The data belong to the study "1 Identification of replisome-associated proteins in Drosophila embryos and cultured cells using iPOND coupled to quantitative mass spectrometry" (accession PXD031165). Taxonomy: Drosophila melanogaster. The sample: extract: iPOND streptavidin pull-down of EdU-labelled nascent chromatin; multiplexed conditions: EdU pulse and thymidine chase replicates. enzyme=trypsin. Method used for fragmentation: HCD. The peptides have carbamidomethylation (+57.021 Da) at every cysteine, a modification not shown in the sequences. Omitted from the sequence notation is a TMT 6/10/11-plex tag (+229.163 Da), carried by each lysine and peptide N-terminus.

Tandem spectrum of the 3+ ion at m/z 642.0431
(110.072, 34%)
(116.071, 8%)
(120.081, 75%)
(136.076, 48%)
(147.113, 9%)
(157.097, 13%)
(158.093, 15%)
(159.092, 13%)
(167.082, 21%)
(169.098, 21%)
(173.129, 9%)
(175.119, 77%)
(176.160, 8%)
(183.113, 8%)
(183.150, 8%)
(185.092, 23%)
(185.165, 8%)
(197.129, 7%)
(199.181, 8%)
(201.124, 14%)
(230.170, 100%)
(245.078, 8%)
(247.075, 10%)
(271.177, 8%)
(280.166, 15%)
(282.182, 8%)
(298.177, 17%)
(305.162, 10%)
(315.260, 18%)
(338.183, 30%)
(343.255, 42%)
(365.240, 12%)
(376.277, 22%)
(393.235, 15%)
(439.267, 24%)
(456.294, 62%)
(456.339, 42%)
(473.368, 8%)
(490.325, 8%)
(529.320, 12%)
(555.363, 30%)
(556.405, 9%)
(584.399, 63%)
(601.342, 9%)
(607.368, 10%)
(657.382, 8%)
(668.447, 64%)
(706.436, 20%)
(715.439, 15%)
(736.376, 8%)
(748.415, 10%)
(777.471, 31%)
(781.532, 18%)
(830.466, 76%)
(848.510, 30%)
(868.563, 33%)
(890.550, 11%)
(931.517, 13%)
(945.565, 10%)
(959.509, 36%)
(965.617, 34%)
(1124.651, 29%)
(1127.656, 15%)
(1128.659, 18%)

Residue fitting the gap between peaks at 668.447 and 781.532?
They sit 113.085 apart, and that matches leucine or isoleucine (L/I) (residue mass 113.084).

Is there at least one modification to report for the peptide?
No modifications to list.

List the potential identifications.
1) LLQMDEPSIIVPALR: 99%

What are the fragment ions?
230.170 is whole tag, 175.119 is y1, 830.466 is b5, 668.447 is y6, 584.399 is b3, 456.294 is y4, 343.255 is b1, 456.339 is b2, 959.509 is b6, 965.617 is y9, 868.563 is y8, 555.363 is y5, 439.267 is y4-NH3, 185.092 is int. PS, 169.098 is int. PA, 167.082 is int. PS-H2O, 781.532 is y7, 315.260 is a1, 298.177 is int. PSI, 158.093 is y1-NH3, 280.166 is int. PSI-H2O, 715.439 is b4, 201.124 is int. SI, 931.517 is a6, 157.097 is int. PS-CO, 247.075 is int. MD, 556.405 is a3, 173.129 is int. SI-CO, 183.113 is int. SI-H2O, 271.177 is y2-NH3, 245.078 is int. DE, 282.182 is int. PAL, 197.129 is int. VP